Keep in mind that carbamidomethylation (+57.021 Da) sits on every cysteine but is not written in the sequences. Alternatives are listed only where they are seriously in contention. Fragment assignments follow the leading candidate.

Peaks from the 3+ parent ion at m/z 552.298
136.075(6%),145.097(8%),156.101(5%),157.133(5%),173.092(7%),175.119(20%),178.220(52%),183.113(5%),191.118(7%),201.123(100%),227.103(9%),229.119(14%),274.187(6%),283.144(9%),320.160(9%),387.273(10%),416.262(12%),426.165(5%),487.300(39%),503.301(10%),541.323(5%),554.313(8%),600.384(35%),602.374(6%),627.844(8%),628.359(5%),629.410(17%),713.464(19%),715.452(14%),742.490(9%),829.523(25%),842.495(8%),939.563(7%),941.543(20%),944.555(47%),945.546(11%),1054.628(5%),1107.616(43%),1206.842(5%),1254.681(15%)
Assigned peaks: {"175.119": "y1", "274.187": "y2", "387.273": "y3", "629.410": "y4", "742.490": "y5", "829.523": "y6", "944.555": "y7", "1107.616": "y8", "554.313": "y8++", "1254.681": "y9", "627.844": "y9++", "229.119": "b2", "201.123": "a2", "145.097": "internal TA-CO", "173.092": "internal TA", "320.160": "internal TAF", "426.165": "internal FYD", "136.075": "imm. Y"}
Sequence: DITAFYDSLK(gg)LVR
ID confidence: very strong, 99%
Competing matches: -
Mods: a diglycine remnant of ubiquitin on K10 | Calculated monoisotopic mass: 1653.8726 Da | Bond coverage: 10 of 12 | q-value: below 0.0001 | Source protein: Serine/threonine-protein kinase ATR (ATR, Q13535) | Location: 1815-1827 | Taxon: Homo sapiens | Precursor neutral mass: 1653.872 Da | Residues the ladder does not order: D1-I2, T3-A4

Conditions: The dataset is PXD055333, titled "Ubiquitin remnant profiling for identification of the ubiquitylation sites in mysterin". This sample is of Homo sapiens origin. Sample conditions: strain: HEK293T; material: cells; genotype: mysterin RING finger mutant (H4014N) overexpression; extract: K-ε-GG ubiquitin remnant peptide enrichment. Digested with trypsin. Tandem mass spectra were obtained on Orbitrap Fusion Lumos by means of HCD fragmentation.